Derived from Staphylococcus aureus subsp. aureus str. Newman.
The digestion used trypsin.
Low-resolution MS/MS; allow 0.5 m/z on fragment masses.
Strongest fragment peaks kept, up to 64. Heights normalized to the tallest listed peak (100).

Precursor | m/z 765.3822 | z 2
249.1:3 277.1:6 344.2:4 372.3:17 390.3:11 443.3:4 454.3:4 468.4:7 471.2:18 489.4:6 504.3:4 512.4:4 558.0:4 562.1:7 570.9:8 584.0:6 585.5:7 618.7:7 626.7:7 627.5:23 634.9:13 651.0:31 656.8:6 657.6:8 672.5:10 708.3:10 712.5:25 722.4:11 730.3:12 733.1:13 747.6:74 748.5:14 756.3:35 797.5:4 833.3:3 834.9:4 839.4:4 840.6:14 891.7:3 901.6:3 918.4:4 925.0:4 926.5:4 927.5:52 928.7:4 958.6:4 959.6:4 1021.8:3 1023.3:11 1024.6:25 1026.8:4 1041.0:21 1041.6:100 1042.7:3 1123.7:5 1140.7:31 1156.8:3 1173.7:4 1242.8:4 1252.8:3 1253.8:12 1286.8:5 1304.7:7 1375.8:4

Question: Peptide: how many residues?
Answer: Length: 13 residues.

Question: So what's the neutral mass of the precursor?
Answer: From (m/z − 1.00728) × 2 we get 1528.750 Da.

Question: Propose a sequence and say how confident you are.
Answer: EFLVNSQDEEIAK(+8.01)
ID confidence: very high, 99%

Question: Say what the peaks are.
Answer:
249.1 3 ?
277.1 6 ?
344.2 4 ?
372.3 17 b3-H2O
390.3 11 b3
443.3 4 ?
454.3 4 ?
468.4 7 y4
471.2 18 ?
489.4 6 b4
504.3 4 ?
512.4 4 ?
558.0 4 ?
562.1 7 ?
570.9 8 y10^2
584.0 6 ?
585.5 7 b5-H2O
618.7 7 ?
626.7 7 ?
627.5 23 y11^2
634.9 13 ?
651.0 31 ?
656.8 6 ?
657.6 8 ?
672.5 10 b6-H2O
708.3 10 ?
712.5 25 y6
722.4 11 ?
730.3 12 ?
733.1 13 ?
747.6 74 ?
748.5 14 ?
756.3 35 p-H2O^2
797.5 4 ?
833.3 3 ?
834.9 4 ?
839.4 4 ?
840.6 14 y7
891.7 3 ?
901.6 3 ?
918.4 4 ?
925.0 4 ?
926.5 4 ?
927.5 52 y8
928.7 4 y8 13C
958.6 4 ?
959.6 4 ?
1021.8 3 ?
1023.3 11 ?
1024.6 25 y9-NH3
1026.8 4 ?
1041.0 21 ?
1041.6 100 y9
1042.7 3 y9 13C
1123.7 5 y10-NH3
1140.7 31 y10
1156.8 3 ?
1173.7 4 b10-H2O
1242.8 4 ?
1252.8 3 ?
1253.8 12 y11
1286.8 5 b11-H2O
1304.7 7 b11
1375.8 4 b12

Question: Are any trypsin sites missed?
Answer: Missed sites: 0.

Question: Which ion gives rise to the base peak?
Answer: The ion at m/z 1041.6 is y9, corresponding to the last 9 residues (NSQDEEIAK), charge 1+.

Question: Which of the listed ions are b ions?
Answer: b3, b4, b11 and b12.